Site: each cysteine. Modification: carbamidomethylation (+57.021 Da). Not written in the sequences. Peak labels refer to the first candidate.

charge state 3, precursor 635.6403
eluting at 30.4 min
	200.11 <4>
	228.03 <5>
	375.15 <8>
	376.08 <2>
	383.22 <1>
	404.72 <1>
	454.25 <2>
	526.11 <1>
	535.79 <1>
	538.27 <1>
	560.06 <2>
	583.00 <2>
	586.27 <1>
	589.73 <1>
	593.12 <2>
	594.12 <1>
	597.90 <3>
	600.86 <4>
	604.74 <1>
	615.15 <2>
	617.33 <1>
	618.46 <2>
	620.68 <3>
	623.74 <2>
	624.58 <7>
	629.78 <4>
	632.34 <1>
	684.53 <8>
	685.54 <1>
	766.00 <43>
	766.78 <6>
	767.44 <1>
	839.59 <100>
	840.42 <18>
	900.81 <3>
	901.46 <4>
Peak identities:
| m/z | ion |
|---|---|
| 684.53 | y11(2+) |
| 766.00 | y12(2+) +Y |
| 839.59 | y13(2+) +F |
| 560.06 | y13(3+) |
| 597.90 | y14(3+) +L |
| 228.03 | b2 +NL |
| 375.15 | b3 +F |
| 200.11 | a2 |
| 629.78 | precursor-H2O(3+) |
| 376.08 | b3 M+1 |
Top candidate: NLFYSDDLEYDKINR
How sure: probable
Modified residues: none | Bond coverage: 4 of 14 | Neutral mass: 1903.899 Da | Order taken from the database: S5-R15

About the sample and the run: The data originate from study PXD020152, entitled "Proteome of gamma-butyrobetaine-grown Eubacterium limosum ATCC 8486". The sample is from Eubacterium limosum. Conditions of this sample: strain: ATCC 8486; genome: CP019962.1; material: cells; treatment: gamma-butyrobetaine as growth substrate; dose: 50 mM; medium: defined anaerobic low salt medium. Cleaved with trypsin. Instrument used: Orbitrap Fusion. The fragment scans are low resolution (about ±0.5 m/z).